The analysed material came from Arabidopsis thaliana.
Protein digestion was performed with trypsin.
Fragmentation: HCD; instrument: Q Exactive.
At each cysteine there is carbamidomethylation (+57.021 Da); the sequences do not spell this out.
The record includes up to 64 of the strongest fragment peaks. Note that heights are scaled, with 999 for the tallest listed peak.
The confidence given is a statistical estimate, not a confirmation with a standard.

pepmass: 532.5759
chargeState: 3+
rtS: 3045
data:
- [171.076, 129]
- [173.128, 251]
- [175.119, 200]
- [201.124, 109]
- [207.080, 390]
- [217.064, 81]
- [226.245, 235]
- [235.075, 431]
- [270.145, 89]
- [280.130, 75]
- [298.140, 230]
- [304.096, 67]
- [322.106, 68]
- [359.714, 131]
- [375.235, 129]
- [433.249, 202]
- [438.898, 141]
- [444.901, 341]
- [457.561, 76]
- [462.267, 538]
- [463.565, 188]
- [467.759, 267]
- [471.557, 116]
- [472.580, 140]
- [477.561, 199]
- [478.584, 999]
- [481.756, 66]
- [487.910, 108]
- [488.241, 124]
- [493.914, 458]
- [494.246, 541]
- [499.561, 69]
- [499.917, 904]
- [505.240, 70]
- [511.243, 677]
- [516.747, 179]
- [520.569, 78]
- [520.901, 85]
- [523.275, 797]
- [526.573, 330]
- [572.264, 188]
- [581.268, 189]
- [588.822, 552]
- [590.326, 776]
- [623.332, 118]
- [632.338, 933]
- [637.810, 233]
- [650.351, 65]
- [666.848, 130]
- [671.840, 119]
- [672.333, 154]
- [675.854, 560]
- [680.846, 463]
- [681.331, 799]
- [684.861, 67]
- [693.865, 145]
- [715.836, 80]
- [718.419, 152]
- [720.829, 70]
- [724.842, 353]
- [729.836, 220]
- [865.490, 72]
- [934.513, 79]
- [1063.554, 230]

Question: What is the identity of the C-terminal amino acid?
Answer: That is arginine (R).

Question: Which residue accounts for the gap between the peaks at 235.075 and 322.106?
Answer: A difference of 87.031 is observed; it matches serine (S), residue mass 87.032.

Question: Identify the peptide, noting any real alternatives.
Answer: M[+15.9949]SSIES[+79.9663]FKQSSLR (confidence 99%)

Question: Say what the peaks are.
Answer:
y1 +R 175.119
y3 +SL 375.235
y4 +S 462.267
y5 +Q 590.326
y6 +K 718.419
y6²⁺ 359.714
y7 +F 865.490
y7²⁺ 433.249
y8²⁺ +S[+79.9663] 516.747
y9²⁺ +E 581.268
y10²⁺ +I 637.810
y11²⁺ +S 681.331
y12²⁺ +S 724.842
b2 +M[+15.9949]S 235.075
b3 +S 322.106
y8-H3PO4 934.513
y8-H3PO4²⁺ 467.759
y9-H3PO4 1063.554
y9-H2O²⁺ 572.264
y10-H3PO4²⁺ 588.822
y11-H3PO4²⁺ 632.338
y12-H3PO4²⁺ 675.854
y12-H2O²⁺ 715.836
b2-CH4SO 171.076
b2-H2O 217.064
b3-H2O 304.096
a2 207.080
prec-H3PO4³⁺ 499.917
prec-CH4SO³⁺ 511.243
prec-H2O³⁺ 526.573
int(SI-CO) 173.128
int(SI) 201.124

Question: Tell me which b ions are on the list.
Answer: b2 and b3.

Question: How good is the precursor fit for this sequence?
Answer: Since the calculated m/z is 532.5760, the error works out to -0.2 ppm.